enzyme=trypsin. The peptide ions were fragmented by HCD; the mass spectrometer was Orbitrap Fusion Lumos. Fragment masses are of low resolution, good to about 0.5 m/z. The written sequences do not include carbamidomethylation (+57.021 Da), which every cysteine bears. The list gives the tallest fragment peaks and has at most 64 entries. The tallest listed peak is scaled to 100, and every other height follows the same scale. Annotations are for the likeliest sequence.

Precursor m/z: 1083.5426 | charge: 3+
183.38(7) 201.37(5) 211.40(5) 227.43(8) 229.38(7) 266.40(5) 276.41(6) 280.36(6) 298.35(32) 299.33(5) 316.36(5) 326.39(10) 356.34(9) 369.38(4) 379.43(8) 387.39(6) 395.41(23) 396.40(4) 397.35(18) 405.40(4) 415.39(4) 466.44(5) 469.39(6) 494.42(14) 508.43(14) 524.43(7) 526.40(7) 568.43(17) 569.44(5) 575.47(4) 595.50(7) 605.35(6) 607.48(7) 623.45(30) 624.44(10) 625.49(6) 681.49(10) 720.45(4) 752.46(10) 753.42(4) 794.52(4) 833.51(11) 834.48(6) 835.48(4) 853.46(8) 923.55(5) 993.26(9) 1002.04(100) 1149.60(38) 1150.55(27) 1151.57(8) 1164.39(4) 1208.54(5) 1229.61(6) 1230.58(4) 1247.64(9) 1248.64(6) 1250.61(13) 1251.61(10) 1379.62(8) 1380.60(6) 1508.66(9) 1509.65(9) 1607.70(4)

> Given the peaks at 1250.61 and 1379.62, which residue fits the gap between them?
The peaks are 129.01 apart, matching glutamate (E) with residue mass 129.04.

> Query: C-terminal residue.
K, lysine.

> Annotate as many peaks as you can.
568.43 y4+
681.49 y5+ +I
794.52 y6+ +I
923.55 y7+ +E
1149.60 y9+ +PE
575.47 y9++
1250.61 y10+ +T
1379.62 y11+ +E
1508.66 y12+ +E
1607.70 y13+ +V
1247.64 b12+
494.42 b5-H2O+
1229.61 b12-H2O+
397.35 b8++ or b4-H2O+
569.44 y4+ isotope
1150.55 y9+ isotope
1230.58 b12-H2O+ isotope
1248.64 b12+ isotope
1251.61 y10+ isotope
1380.60 y11+ isotope
1509.65 y12+ isotope

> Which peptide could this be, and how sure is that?
1. EVSVPIPAEPEVPPAEVEETPEEIIYEEK: confident

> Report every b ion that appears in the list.
b12.

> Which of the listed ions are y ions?
y4, y5, y6, y7, y9, y10, y11, y12 and y13.

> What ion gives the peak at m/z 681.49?
m/z 681.49 is due to y5+, that is, the last 5 residues (IYEEK), charge 1+.